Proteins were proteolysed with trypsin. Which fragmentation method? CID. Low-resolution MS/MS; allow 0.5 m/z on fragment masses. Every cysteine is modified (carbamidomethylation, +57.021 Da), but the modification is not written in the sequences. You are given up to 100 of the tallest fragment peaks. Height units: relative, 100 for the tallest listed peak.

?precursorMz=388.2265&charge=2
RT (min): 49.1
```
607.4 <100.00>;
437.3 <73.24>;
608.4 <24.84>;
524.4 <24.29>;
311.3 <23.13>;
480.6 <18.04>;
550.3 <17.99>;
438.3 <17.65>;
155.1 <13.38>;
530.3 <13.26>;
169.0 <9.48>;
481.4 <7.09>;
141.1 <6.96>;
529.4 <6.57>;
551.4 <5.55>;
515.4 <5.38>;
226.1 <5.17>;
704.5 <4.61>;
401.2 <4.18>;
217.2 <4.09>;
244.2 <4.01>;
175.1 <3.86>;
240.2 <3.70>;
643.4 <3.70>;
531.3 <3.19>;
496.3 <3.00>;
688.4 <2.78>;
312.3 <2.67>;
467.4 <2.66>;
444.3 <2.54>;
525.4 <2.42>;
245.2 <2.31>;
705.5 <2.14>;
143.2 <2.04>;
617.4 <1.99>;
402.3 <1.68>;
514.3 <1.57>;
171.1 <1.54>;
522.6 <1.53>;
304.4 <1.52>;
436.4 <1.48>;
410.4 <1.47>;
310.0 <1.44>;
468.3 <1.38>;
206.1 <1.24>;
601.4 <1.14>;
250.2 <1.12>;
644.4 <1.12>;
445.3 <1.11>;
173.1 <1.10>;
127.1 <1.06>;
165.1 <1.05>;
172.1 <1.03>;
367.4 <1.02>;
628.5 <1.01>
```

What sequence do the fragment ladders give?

The precursor sits at m/z 388.2265 with charge 2+, so the neutral mass is 774.438 Da.

y ladder, starting at 19.018 for water plus a proton, read from the C-terminus:
y1 175.1: +156.1 = R
y3 437.3: +262.2 = possibly D + F, or D + M(+15.99), or M + M, or V + Y
y4 550.3: +113.0 = L/I
y5 607.4: +57.1 = G
y6 704.5: +97.1 = P
Intact peptide (MH+) less the final y ion: 70.9 = A

b ladder (N-terminus first), start = proton (1.007):
b2 169.0: +168.0 = possibly A + P
b3 226.1: +57.1 = G
b5 438.3: +212.2 = possibly D + P, or L/I + V
Final b -> MH+ less water: 319.1 = possibly R + Y

Between the cleavages of b 438.3 and y 437.3, by the precursor mass: 99.1 = V
Between the cleavages of b 438.3 and y 175.1, by the precursor mass: 163.1 = Y

Record: peptide APGIVYR, matched; mass 774.439 Da, calculated. The masses do not tell L from I, so that choice is not read from the ladders.

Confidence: 99%
Fragment annotation:
| m/z | ion |
|---|---|
| 175.1 | y_1 |
| 437.3 | y_3 |
| 550.3 | y_4 |
| 607.4 | y_5 |
| 704.5 | y_6 |
| 169.0 | b_2 |
| 226.1 | b_3 |
| 438.3 | b_5 |
| 141.1 | a_2 |
| 311.3 | a_4 |
| 551.4 | y_4 iso1 |
| 608.4 | y_5 iso1 |
| 705.5 | y_6 iso1 |